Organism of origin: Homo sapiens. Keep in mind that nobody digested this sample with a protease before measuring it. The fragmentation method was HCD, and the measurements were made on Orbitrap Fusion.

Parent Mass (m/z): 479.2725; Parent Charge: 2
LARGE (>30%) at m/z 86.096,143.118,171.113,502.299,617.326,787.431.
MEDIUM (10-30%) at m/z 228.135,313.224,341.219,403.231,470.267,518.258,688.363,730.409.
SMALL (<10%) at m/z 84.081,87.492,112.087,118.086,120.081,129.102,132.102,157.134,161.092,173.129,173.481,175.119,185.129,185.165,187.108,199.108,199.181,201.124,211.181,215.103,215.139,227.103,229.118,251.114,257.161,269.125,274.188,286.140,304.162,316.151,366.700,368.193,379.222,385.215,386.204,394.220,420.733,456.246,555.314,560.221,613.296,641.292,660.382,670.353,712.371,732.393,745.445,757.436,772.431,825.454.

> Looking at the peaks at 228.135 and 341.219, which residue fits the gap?
They sit 113.084 apart, and that matches leucine or isoleucine (L/I) (residue mass 113.084).

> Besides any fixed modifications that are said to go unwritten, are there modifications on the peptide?
No, there is none to report.

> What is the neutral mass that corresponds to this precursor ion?
The neutral mass is 956.530 Da, from (m/z − 1.00728) × 2.

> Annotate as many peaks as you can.
m/z 118.086: y1 +V
m/z 274.188: y2 +R
m/z 403.231: y3 +E
m/z 502.299: y4 +V
m/z 617.326: y5 +D
m/z 730.409: y6 +L
m/z 787.431: y7 +G
m/z 394.220: y7(2+)
m/z 171.113: b2 +GL
m/z 228.135: b3 +G
m/z 341.219: b4 +L
m/z 456.246: b5 +D
m/z 555.314: b6 +V
m/z 420.733: b8(2+) +ER
m/z 257.161: y2-17
m/z 386.204: y3-17
m/z 143.118: a2
m/z 313.224: a4
m/z 470.267: parent-18(2+)
m/z 187.108: DV-28 internal
m/z 201.124: LD-28 internal
m/z 215.103: DV internal
m/z 229.118: LD internal
m/z 286.140: GLD internal
m/z 86.096: immonium L/I
m/z 112.087: immonium R-17

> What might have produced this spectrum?
1) GLGLDVERV	99%

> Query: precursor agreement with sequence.
A theoretical m/z of 479.2718 puts the error at +1.4 ppm.